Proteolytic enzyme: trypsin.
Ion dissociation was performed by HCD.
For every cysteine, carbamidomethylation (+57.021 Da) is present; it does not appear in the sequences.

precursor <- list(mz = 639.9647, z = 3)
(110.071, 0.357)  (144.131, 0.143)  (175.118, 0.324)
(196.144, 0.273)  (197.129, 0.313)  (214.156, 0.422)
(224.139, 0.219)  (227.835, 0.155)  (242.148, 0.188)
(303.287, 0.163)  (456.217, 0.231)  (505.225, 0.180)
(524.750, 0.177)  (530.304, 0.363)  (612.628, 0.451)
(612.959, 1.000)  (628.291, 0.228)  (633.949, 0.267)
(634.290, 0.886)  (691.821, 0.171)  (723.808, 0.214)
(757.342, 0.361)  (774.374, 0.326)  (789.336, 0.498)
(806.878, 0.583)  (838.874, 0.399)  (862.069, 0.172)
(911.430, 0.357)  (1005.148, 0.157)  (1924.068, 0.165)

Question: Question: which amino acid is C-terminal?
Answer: Arginine, i.e. R.

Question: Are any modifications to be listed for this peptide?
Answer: Yes. What should be reported: oxidation on M7.

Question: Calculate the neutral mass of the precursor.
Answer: 1916.872 Da. Working: subtract the proton mass 1.00728 from the m/z, then multiply by 3.

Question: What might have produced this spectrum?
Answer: QLVMNHM(+15.99)HHEDQQVR
Assignment confidence: 90%
Other possibilities: QLVM(+15.99)NHMHHEDQQVR - 10%

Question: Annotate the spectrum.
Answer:
immonium H	110.071
y1	175.118
a2	214.156
b2-H2O	224.139
b2	242.148
y7++	456.217
y8++	524.750
y4	530.304
parent-NH3+++	634.290
y11-CH4SO++	691.821
y11++	723.808
y6-NH3	757.342
y6	774.374
y12++	789.336
y13++	838.874
y7	911.430

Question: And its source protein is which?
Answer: V-type proton ATPase subunit H (ATP6V1H, Q9UI12, Homo sapiens), residues 435 to 449 (shared; other genes: 1).